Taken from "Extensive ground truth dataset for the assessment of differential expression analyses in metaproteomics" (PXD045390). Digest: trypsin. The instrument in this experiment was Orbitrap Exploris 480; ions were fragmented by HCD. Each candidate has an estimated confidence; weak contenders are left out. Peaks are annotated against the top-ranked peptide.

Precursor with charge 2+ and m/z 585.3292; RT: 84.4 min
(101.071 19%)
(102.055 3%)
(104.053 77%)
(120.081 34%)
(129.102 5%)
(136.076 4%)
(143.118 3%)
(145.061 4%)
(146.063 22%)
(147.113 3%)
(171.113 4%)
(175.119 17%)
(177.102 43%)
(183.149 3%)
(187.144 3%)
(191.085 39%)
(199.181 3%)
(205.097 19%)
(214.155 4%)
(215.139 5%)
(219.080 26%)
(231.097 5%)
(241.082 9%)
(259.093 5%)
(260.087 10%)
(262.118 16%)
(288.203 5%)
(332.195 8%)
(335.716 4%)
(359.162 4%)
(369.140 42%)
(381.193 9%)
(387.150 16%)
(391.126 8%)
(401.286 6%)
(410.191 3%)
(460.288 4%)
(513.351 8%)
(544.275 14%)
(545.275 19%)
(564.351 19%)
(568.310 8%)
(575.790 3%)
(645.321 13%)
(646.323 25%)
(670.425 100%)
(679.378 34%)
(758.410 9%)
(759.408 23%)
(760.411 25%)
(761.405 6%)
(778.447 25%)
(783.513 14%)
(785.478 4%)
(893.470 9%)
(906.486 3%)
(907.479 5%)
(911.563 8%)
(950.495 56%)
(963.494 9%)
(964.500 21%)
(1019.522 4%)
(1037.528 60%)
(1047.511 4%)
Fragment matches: 175.12 (y1), 460.29 (y4), 670.43 (y6), 335.72 (y6^2), 783.51 (y7), 911.56 (y8), 259.09 (b2), 387.15 (b3), 241.08 (b2-H2O), 369.14 (b3-H2O), 906.49 (b8-H2O), 907.48 (b8-NH3), 102.06 (a1), 231.10 (a2), 101.07 (Q immonium)
Peptide call: EEQLPLTLAR
Match confidence: very strong
Chemical formula: C51H88N14O17
Calculated monoisotopic mass: 1168.6452 Da
Backbone bonds with an ion: 5 of 9
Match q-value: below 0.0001
Neutral mass: 1168.644 Da
Stretches of unproven order: P5-L6, T7-A9
Looks chimeric with: GFGFITPDGGAK, 2+, precursor 583.79. Ions: 147.11 (y1), 205.10 (b2), 262.12 (b3), 332.20 (y4), 544.28 (y6), 645.32 (y7)